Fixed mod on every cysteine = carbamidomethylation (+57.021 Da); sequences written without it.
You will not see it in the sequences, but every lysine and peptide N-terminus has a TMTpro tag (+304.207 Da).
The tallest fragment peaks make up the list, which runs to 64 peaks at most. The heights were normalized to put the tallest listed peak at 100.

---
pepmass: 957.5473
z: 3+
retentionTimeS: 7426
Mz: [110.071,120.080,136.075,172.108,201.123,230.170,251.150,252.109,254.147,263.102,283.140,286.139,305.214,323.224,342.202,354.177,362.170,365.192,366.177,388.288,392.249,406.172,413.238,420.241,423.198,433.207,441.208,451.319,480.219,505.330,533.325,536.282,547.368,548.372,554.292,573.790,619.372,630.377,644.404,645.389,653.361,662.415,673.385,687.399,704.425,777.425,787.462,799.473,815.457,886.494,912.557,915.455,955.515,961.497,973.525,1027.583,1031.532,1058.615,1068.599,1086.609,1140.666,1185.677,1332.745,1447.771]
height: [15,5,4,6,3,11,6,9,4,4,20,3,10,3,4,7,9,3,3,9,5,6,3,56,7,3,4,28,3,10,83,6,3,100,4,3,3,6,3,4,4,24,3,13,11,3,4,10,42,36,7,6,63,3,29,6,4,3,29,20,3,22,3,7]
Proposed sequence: DIPGQASLVFDVALLDLHNPK
Match probability: 99%
Runners-up: none in contention
Modifications: only the fixed ones
Molecular formula: C119[13C]14H214N28[15N]4O37
Theoretical neutral mass: 2869.6199 Da
Bonds covered: 18 of 20
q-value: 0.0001
Source protein: Peptidyl-prolyl cis-trans isomerase FKBP9 (Fkbp9, Q9Z247)
Residues: 237-257
Taxon: Mus musculus
Precursor neutral mass: 2869.620 Da
Order not fixed by the main ion series: V12-L14
Peak identities:
451.319 y1
548.372 y2
662.415 y3
799.473 y4
912.557 y5
1027.583 y6
1140.666 y7
420.241 b1
533.325 b2
630.377 b3
687.399 b4
815.457 b5
886.494 b6
973.525 b7
1086.609 b8
1185.677 b9
1332.745 b10
1447.771 b11
644.404 y3-18
645.389 y3-17
955.515 b7-18
1068.599 b8-18
392.249 a1
505.330 a2
787.462 a5
1058.615 a8
201.123 internal-SL
251.150 internal-LH
252.109 internal-HN
263.102 internal-FD
283.140 internal-PGQ
286.139 internal-DVA
342.202 internal-LLD
354.177 internal-PGQA
362.170 internal-VFD
365.192 internal-LHN
366.177 internal-DLH
413.238 internal-ALLD
433.207 internal-FDVA
441.208 internal-PGQAS
480.219 internal-DLHN
554.292 internal-PGQASL
110.071 imm(H)
120.080 imm(F)
305.214 tag ion

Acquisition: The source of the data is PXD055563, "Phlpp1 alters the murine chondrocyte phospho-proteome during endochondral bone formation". The biological source of the sample is Mus musculus. Experimental condition: material: chondrocytes; extract: total protein (unenriched); fraction: 10. Peptides were produced with trypsin as the protease. The mass spectrometer was Orbitrap Fusion Lumos.